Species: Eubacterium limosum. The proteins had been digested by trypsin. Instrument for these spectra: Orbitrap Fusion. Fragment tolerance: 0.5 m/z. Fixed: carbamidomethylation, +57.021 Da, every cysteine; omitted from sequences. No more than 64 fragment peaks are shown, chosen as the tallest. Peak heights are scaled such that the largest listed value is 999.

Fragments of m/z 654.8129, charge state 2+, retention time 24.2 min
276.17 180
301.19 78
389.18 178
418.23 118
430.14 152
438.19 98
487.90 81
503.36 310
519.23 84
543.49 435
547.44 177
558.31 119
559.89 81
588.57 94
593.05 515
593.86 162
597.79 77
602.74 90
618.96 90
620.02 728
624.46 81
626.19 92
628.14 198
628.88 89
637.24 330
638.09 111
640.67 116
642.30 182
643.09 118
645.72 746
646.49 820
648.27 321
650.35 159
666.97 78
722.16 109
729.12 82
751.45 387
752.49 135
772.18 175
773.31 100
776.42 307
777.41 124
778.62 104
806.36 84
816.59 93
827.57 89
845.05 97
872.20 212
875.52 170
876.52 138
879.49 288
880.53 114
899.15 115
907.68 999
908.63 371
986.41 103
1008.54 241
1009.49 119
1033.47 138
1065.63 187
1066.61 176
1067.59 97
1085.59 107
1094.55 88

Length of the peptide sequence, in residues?
A total of 11 residues.

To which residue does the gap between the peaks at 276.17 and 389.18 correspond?
Observed 113.01, residue mass 113.08, matched to leucine or isoleucine (L/I).

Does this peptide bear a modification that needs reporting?
Modifications to report: none.

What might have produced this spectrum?
DGQEQTFNLTR
How sure: almost certain

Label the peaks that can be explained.
y2	276.17
b3	301.19
y3	389.18
b4	430.14
y4	503.36
b5	558.31
y10(2+)	597.79
b6-17	642.30
precursor-18(2+)	645.72
y5	650.35
y6	751.45
y6 isotope	752.49
b7	806.36
y7	879.49
y7 isotope	880.53
y8	1008.54
y8 isotope	1009.49
b9	1033.47

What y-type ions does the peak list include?
y2, y3, y4, y5, y6, y7, y8 and y10.

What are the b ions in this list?
b3, b4, b5, b7 and b9.

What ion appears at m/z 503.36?
Ion y4 is the peak at m/z 503.36: the last 4 residues (NLTR), charge 1+.

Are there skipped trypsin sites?
None were missed.